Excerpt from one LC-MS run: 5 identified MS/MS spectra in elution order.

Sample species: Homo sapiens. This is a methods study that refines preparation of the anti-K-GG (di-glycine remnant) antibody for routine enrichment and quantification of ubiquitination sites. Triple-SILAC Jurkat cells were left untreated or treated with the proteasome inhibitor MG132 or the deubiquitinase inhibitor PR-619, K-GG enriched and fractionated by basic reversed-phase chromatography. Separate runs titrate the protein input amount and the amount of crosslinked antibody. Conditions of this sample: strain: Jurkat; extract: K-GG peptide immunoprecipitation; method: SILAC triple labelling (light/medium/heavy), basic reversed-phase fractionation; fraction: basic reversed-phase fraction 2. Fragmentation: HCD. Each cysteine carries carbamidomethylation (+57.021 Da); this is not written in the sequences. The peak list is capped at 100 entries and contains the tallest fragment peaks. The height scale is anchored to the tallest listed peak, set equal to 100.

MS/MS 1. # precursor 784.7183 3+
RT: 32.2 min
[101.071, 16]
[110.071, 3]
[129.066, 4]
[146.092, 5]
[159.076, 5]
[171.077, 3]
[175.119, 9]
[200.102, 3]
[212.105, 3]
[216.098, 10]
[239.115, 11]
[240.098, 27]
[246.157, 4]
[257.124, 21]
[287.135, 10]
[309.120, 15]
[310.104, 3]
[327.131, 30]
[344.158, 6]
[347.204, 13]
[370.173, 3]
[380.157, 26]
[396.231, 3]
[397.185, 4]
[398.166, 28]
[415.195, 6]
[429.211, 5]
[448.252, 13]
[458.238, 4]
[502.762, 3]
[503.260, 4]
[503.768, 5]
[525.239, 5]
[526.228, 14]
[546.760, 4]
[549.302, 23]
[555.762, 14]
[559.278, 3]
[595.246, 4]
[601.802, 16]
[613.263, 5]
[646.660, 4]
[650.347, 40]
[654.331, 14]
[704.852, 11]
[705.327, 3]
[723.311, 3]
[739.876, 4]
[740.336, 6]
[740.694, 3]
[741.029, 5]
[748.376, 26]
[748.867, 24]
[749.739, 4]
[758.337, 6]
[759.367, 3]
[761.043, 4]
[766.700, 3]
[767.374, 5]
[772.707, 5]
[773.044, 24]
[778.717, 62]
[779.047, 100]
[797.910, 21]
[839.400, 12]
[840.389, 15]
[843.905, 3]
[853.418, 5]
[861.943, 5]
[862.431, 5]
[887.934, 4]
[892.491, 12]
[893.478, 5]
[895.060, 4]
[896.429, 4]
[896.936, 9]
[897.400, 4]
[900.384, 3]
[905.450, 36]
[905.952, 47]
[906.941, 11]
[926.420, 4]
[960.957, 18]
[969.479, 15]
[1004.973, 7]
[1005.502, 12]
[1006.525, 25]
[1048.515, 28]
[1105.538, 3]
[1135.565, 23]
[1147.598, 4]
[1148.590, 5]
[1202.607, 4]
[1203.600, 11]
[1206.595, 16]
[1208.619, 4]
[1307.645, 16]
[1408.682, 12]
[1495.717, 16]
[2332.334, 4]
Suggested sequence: QQSAQSQVSTTAEN[Deamidated]KTTTTARL
Certainty: probable, 90%
Runners-up: none close
Modified residues: deamidation on N14 | Precursor error: -9.9 ppm | Backbone bonds with an ion: 12 of 21
Assignments: {"1006.525": "y9", "503.768": "y9(2+)", "1135.565": "y10 +E", "1307.645": "y12 +TA", "654.331": "y12(2+)", "704.852": "y13(2+) +T", "748.376": "y14(2+) +S", "797.910": "y15(2+) +V", "861.943": "y16(2+) +Q", "905.450": "y17(2+) +S", "969.479": "y18(2+) +Q", "1048.515": "y20(2+) +SA", "257.124": "b2 +QQ", "344.158": "b3 +S", "415.195": "b4 +A", "758.337": "b7 +QSQ", "896.429": "b17(2+)", "739.876": "y14-17(2+)", "853.418": "y16-17(2+)", "896.936": "y17-17(2+)", "960.957": "y18-17(2+)", "239.115": "b2-18", "240.098": "b2-17", "327.131": "b3-17", "397.185": "b4-18", "398.166": "b4-17", "525.239": "b5-18", "526.228": "b5-17", "613.263": "b6-17", "740.336": "b7-18", "839.400": "b8-18", "840.389": "b8-17", "926.420": "b9-18", "101.071": "a1", "778.717": "precursor-18(3+)", "779.047": "precursor-17(3+)", "159.076": "internal SA", "200.102": "internal AQ", "216.098": "internal QS", "287.135": "internal QSA", "905.952": "y17(2+) M+1"}

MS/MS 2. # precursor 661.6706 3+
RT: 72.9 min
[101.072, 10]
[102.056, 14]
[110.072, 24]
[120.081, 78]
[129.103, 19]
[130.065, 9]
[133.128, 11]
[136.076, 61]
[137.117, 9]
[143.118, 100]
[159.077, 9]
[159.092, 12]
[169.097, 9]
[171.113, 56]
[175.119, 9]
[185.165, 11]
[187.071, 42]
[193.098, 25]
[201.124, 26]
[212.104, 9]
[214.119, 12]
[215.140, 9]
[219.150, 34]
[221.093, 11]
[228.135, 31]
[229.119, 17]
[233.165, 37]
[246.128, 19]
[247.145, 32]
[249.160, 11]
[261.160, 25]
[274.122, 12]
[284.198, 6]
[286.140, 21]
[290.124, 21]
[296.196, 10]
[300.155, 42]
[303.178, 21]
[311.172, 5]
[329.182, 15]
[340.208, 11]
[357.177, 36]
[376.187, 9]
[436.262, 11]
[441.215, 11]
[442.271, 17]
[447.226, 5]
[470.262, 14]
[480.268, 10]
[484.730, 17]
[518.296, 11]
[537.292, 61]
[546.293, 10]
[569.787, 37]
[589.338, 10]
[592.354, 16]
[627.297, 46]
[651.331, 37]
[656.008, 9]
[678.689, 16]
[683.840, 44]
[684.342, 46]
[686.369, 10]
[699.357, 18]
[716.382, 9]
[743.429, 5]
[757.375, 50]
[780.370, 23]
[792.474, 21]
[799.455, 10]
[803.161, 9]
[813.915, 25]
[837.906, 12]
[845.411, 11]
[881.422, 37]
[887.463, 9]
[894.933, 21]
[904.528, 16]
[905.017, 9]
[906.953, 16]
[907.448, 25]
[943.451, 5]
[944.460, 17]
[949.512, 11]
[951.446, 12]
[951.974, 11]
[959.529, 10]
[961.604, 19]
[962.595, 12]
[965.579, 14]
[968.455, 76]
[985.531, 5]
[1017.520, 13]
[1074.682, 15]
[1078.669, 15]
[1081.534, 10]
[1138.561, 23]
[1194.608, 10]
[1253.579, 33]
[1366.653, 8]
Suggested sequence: GLGELFLDGLSTENPHGAR
Certainty: secure, 99%
Runners-up: none close
Modified residues: none | Precursor error: +2.1 ppm | Backbone bonds with an ion: 15 of 18
Assignments: {"175.119": "y1 +R", "303.178": "y3 +GA", "537.292": "y5 +PH", "651.331": "y6 +N", "780.370": "y7 +E", "881.422": "y8 +T", "441.215": "y8(2+)", "968.455": "y9 +S", "484.730": "y9(2+)", "1081.534": "y10 +L", "1138.561": "y11 +G", "569.787": "y11(2+)", "1253.579": "y12 +D", "627.297": "y12(2+)", "683.840": "y13(2+) +L", "757.375": "y14(2+) +F", "813.915": "y15(2+) +L", "906.953": "y17(2+) +GE", "171.113": "b2 +GL", "228.135": "b3 +G", "357.177": "b4 +E", "470.262": "b5 +L", "143.118": "a2", "329.182": "a4", "159.077": "internal GE-28", "187.071": "internal GE", "201.124": "internal LS", "212.104": "internal NP", "229.119": "internal LD", "233.165": "internal LF-28", "261.160": "internal LF", "286.140": "internal LDG", "300.155": "internal LGE", "376.187": "internal FLD", "447.226": "internal GELF", "102.056": "immonium E", "110.072": "immonium H", "120.081": "immonium F", "684.342": "y13(2+) M+1", "907.448": "y17(2+) M+1"}

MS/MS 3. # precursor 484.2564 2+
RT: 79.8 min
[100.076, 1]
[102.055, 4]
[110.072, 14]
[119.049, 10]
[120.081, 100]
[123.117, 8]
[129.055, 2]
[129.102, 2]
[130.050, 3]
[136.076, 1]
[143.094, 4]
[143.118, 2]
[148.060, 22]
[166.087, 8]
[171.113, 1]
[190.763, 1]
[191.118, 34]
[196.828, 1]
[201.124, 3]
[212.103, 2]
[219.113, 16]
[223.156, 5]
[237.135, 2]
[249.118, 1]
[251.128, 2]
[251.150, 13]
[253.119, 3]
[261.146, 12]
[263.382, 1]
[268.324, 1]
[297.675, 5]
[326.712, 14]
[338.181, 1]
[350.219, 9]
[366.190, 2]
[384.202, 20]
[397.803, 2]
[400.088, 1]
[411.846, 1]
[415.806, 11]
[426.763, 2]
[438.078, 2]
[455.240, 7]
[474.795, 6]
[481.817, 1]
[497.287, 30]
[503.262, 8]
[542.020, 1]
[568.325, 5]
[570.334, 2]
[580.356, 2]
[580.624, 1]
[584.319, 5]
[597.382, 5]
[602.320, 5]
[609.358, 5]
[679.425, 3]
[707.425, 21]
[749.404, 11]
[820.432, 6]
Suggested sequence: FAFVHISF
Certainty: secure, 99%
Runners-up: none close
Modified residues: none | Precursor error: +2.0 ppm | Backbone bonds with an ion: 6 of 7
Assignments: {"166.087": "y1 +F", "253.119": "y2 +S", "503.262": "y4 +HI", "749.404": "y6 +FV", "820.432": "y7 +A", "219.113": "b2 +FA", "602.320": "b5 +FVH", "584.319": "y5-18", "191.118": "a2", "338.181": "a3", "201.124": "internal IS", "223.156": "internal HI-28", "237.135": "internal VH", "251.150": "internal HI", "350.219": "internal VHI", "384.202": "internal FVH", "455.240": "internal AFVH", "497.287": "internal FVHI", "110.072": "immonium H", "120.081": "immonium F"}

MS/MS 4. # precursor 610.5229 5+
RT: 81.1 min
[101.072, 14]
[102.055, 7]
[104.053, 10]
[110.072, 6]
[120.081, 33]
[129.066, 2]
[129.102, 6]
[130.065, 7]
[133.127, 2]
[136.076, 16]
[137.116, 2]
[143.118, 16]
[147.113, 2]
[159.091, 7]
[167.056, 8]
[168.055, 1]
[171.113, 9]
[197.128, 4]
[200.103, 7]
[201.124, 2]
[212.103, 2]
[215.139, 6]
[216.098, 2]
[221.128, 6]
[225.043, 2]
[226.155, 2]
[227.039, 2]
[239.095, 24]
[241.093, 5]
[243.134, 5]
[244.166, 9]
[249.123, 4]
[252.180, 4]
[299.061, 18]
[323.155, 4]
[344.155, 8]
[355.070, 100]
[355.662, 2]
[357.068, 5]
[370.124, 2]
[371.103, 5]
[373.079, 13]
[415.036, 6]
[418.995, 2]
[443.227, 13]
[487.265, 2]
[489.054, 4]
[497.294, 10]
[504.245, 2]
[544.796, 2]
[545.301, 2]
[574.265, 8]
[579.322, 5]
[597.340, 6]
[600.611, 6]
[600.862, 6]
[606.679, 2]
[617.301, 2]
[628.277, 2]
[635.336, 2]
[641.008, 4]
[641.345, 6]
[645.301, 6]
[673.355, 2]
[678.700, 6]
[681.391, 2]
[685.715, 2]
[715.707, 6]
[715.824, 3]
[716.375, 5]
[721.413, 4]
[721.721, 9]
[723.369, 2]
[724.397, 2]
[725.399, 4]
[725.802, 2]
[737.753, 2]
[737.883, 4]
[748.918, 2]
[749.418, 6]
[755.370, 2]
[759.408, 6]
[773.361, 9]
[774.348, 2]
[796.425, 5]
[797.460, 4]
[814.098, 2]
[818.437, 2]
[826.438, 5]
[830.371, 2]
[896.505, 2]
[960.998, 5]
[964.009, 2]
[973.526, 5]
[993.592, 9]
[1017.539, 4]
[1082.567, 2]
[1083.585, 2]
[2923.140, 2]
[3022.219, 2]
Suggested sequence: TNQVMAQIELWTHPDKYPVGVHFLPK
Certainty: secure, 99%
Runners-up: none close
Modified residues: none | Precursor error: +2.9 ppm | Backbone bonds with an ion: 15 of 25
Assignments: {"147.113": "y1 +K", "244.166": "y2 +P", "797.460": "y7", "993.592": "y9 +PV", "497.294": "y9(2+)", "748.918": "y13(2+)", "545.301": "y14(3+) +H", "960.998": "y16(2+) +WT", "641.008": "y16(3+)", "1017.539": "y17(2+) +L", "678.700": "y17(3+)", "721.721": "y18(3+) +E", "759.408": "y19(3+) +I", "216.098": "b2 +TN", "344.155": "b3 +Q", "443.227": "b4 +V", "574.265": "b5 +M", "645.301": "b6 +A", "773.361": "b7 +Q", "129.102": "y1-18", "226.155": "y2-18", "628.277": "b6-17", "504.245": "internal PDKY", "101.072": "immonium Q", "102.055": "immonium E", "104.053": "immonium M", "110.072": "immonium H", "120.081": "immonium F", "136.076": "immonium Y", "159.091": "immonium W", "641.345": "y16(3+) M+1"}

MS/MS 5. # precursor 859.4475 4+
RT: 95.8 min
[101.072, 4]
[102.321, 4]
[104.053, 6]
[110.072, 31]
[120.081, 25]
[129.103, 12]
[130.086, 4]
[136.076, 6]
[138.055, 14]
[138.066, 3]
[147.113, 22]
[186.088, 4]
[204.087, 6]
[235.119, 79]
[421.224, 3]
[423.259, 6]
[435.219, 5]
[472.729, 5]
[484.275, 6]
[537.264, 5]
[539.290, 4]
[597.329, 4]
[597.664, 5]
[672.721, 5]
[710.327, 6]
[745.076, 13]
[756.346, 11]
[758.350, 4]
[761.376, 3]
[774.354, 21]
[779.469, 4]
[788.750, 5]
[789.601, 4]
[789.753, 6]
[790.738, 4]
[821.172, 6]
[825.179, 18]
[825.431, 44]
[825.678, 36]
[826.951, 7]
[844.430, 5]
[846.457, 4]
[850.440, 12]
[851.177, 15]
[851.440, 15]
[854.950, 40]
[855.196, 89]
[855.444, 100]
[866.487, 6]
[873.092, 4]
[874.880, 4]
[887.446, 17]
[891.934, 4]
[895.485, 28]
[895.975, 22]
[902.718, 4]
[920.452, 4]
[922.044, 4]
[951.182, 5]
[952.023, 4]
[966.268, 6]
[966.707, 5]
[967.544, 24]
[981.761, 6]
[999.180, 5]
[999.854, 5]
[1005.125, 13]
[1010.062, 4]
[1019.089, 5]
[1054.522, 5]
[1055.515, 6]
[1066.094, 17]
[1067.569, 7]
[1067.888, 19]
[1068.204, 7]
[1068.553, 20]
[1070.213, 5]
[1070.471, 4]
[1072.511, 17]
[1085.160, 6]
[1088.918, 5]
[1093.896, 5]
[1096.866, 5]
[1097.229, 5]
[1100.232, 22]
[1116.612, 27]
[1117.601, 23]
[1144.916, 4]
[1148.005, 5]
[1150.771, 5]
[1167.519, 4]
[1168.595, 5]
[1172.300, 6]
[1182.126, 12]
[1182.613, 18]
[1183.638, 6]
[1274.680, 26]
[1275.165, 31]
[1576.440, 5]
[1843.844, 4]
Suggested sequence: HPGFFTSIGQMTDLIHTEKDLVTSLKDYIK
Certainty: secure, 99%
Runners-up: none close
Modified residues: none | Precursor error: +0.5 ppm | Backbone bonds with an ion: 17 of 29
Assignments: {"147.113": "y1 +K", "423.259": "y3 +YI", "779.469": "y6 +LKD", "866.487": "y7 +S", "967.544": "y8 +T", "484.275": "y8(2+)", "826.951": "y14(2+)", "895.485": "y15(2+) +H", "597.329": "y15(3+)", "952.023": "y16(2+) +I", "672.721": "y17(3+) +L", "1066.094": "y18(2+) +D", "1116.612": "y19(2+) +T", "1182.126": "y20(2+) +M", "1274.680": "y22(2+) +GQ", "1067.569": "y28(3+)", "825.179": "y29(4+) +P", "235.119": "b2 +HP", "774.354": "b7", "887.446": "b8 +I", "472.729": "b9(2+) +G", "1072.511": "b10 +Q", "710.327": "b13(2+) +MTD", "891.934": "b16(2+) +LIH", "129.103": "y1-18", "130.086": "y1-17", "756.346": "b7-18", "435.219": "b8-18(2+)", "1054.522": "b10-18", "1055.515": "b10-17", "758.350": "b14-17(2+)", "854.950": "precursor-18(4+)", "855.196": "precursor-17(4+)", "186.088": "internal GQ", "101.072": "immonium Q", "104.053": "immonium M", "110.072": "immonium H", "120.081": "immonium F", "136.076": "immonium Y", "597.664": "y15(3+) M+1", "825.431": "y29(4+) M+1", "825.678": "y29(4+) M+2", "855.444": "precursor-17(4+) M+1"}